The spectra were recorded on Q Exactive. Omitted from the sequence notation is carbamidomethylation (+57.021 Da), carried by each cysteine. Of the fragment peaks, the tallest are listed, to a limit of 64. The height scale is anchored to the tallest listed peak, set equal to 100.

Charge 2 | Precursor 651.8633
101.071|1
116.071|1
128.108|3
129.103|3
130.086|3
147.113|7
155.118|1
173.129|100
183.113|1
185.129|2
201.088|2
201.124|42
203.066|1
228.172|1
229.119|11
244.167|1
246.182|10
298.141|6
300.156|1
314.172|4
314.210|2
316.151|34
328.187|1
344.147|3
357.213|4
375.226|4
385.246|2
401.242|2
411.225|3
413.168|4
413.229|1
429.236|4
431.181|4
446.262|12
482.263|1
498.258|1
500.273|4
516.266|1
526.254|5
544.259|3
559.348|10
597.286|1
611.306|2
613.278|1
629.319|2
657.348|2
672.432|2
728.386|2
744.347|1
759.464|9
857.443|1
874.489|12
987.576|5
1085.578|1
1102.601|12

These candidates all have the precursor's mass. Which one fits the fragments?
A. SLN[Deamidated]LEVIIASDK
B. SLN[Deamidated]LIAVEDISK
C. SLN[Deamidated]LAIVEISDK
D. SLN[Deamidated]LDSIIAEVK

Answer: D
The b and y ions that match come to 8 for A, 7 for B, 8 for C and 14 for D.

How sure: firm, 99%
Labelled peaks:
147.113  y1 +K
246.182  y2 +V
375.226  y3 +E
446.262  y4 +A
559.348  y5 +I
672.432  y6 +I
759.464  y7 +S
874.489  y8 +D
987.576  y9 +L
1102.601  y10 +N[Deamidated]
201.124  b2 +SL
316.151  b3 +N[Deamidated]
429.236  b4 +L
544.259  b5 +D
129.103  y1-H2O
130.086  y1-NH3
228.172  y2-H2O
357.213  y3-H2O
1085.578  y10-NH3
183.113  b2-H2O
298.141  b3-H2O
411.225  b4-H2O
526.254  b5-H2O
613.278  b6-H2O
173.129  a2
401.242  a4
516.266  a5
185.129  internal IA
201.088  internal AE
203.066  internal DS
229.119  internal LN[Deamidated]
300.156  internal AEV
314.172  internal IAE
314.210  internal SII
344.147  internal N[Deamidated]LD
385.246  internal SIIA
431.181  internal N[Deamidated]LDS